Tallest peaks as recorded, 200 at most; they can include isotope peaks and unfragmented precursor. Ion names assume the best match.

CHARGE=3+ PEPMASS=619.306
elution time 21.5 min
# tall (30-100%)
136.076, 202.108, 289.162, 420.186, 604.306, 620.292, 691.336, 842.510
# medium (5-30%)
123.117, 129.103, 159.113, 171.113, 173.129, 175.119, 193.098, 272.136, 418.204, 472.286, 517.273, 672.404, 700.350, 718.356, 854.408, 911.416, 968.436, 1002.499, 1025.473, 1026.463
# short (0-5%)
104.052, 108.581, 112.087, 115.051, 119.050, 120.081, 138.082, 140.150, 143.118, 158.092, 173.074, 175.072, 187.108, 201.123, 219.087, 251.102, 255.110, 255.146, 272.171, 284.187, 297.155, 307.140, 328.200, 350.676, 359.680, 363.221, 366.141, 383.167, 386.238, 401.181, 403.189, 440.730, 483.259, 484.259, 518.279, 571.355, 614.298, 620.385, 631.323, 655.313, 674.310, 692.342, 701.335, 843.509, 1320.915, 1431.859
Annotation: 175.119 y(1) | 289.162 y(2) | 418.204 y(3) | 517.273 y(4) | 604.306 y(5) | 691.336 y(6) | 854.408 y(7) | 911.416 y(8) | 968.436 y(9) | 1025.473 y(10) | 386.238 b(4) | 631.323 b(6) | 718.356 b(7) | 359.680 b(7)^2 | 1002.499 b(11) | 158.092 y(1)-NH3 | 272.136 y(2)-NH3 | 401.181 y(3)-NH3 | 674.310 y(6)-NH3 | 483.259 b(5)-NH3 | 614.298 b(6)-NH3 | 700.350 b(7)-H2O | 701.335 b(7)-NH3 | 350.676 b(7)-H2O^2 | 115.051 internal GG | 143.118 internal VA-CO | 159.113 internal SV-CO | 171.113 internal VA | 173.129 internal SL-CO | 175.072 internal SS | 187.108 internal SV | 201.123 internal SL | 251.102 internal YS | 104.052 M immonium | 112.087 R-NH3 immonium | 136.076 Y immonium | 484.259 b(5)-NH3 iso1 | 518.279 y(4) iso1 | 692.342 y(6) iso1
Interpretation: KSVANMSLGGGYSSVENR
Reliability: high, 99%
Lower-ranked matches: none in contention
Modifications: none
Molecular formula: C76H126N24O28S
Theoretical neutral mass: 1854.8894 Da
Bonds covered: 13 of 17
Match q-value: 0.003
Taxon: Acanthamoeba castellanii
Measured neutral mass: 1854.896 Da
Residues the ladder does not order: K1-A4, N5-M6

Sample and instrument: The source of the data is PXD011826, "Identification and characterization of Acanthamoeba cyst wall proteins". organism=Acanthamoeba castellanii str. Neff. The sample: strain: Neff; material: purified mature cyst walls. Protein cleavage by trypsin.